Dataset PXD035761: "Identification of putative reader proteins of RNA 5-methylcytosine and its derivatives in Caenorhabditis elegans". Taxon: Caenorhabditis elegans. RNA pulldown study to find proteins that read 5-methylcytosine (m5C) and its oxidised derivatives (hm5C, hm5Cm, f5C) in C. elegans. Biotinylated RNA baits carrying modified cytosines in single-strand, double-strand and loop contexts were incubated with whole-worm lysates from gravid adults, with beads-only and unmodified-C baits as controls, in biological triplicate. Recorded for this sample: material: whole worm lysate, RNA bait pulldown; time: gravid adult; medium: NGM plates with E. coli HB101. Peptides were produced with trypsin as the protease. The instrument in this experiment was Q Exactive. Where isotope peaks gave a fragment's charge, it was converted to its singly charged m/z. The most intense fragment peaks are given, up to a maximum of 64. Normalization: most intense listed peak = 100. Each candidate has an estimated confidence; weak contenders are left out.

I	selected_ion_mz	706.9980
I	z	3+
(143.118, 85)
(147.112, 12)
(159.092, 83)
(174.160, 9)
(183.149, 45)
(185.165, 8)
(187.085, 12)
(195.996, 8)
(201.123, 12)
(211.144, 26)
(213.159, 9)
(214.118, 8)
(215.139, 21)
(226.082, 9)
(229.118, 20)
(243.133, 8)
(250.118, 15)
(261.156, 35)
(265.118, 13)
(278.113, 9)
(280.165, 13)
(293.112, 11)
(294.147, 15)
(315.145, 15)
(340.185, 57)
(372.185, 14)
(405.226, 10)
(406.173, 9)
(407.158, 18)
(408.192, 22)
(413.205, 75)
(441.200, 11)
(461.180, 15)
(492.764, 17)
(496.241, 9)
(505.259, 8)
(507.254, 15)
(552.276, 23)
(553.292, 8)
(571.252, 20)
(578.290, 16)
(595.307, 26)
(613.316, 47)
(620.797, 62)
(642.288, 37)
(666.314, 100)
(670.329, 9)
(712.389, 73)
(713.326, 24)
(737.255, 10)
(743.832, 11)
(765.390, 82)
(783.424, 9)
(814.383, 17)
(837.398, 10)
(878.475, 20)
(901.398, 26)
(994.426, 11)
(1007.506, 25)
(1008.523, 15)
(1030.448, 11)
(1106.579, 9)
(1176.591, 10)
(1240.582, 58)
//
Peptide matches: {"EYWQNYEVELVNYQNK": "99%"}
PTMs: none
Elemental formula: C97H135N23O31
Calculated monoisotopic mass: 2117.9694 Da
Share of listed intensity explained: 29%
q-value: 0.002
From protein: Dynein heavy chain, cytoplasmic (dhc-1, Q19020)
Position in protein: 1435-1450
Precursor neutral mass: 2117.972 Da
Explained peaks: 147.112 (y1), 159.092 (imm(W)), 261.156 (y2), 265.118 (a2), 293.112 (b2), 372.185 (y3-NH3), 406.173 (int QNY), 461.180 (b3-H2O), 552.276 (y4), 666.314 (y5), 765.390 (y6), 878.475 (y7), 1007.506 (y8), 1106.579 (y9)